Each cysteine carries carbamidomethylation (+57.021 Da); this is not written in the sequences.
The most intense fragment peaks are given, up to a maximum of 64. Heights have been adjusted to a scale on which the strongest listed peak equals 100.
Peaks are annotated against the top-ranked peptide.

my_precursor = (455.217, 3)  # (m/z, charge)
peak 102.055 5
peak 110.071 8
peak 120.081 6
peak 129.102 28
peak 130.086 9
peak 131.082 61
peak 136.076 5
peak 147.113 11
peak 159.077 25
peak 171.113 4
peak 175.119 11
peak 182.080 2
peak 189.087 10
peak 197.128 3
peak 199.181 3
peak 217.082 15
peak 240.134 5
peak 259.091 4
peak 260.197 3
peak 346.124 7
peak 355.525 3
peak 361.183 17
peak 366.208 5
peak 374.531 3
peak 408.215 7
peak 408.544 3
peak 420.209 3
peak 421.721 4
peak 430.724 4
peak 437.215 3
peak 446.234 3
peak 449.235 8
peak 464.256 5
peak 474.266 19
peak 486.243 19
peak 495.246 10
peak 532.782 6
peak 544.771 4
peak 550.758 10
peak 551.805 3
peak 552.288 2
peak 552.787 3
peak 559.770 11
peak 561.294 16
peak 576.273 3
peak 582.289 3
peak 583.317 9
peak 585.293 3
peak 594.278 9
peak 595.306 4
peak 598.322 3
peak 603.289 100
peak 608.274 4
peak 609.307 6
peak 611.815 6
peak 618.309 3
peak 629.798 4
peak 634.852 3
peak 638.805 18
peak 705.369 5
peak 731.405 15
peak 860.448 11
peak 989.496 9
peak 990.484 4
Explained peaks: 175.119 is y1 +R; 361.183 is y3 +GE; 474.266 is y4 +L; 731.405 is y6 +KE; 366.208 is y6^2+; 860.448 is y7 +E; 430.724 is y7^2+; 989.496 is y8 +E; 495.246 is y8^2+; 559.770 is y9^2+ +E; 638.805 is y11^2+ +AS; 159.077 is b2 +SA; 421.721 is y7-H2O^2+; 486.243 is y8-H2O^2+; 594.278 is y10-H2O^2+; 629.798 is y11-H2O^2+; 131.082 is a2; 171.113 is int(LG); 189.087 is int(SE-CO); 217.082 is int(SE); 259.091 is int(EE); 346.124 is int(SEE); 102.055 is immonium E; 990.484 is y8 isotope
Likeliest peptide: SASEEEKELGER 0.99
Modifications: none | Chemical formula: C54H90N16O25 | Monoisotopic mass: 1362.6263 Da | Precursor neutral mass: 1362.629 Da | Specificity: one end was not made by the enzyme | Residues whose order the peaks leave open: K7-E8, G10-E11

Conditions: Conditions of this sample: run type: standard; material: synthetic tryptic peptide pool. Fragmentation was carried out by HCD, with Orbitrap Fusion ETD as the instrument. These are synthetic peptides, not a digest.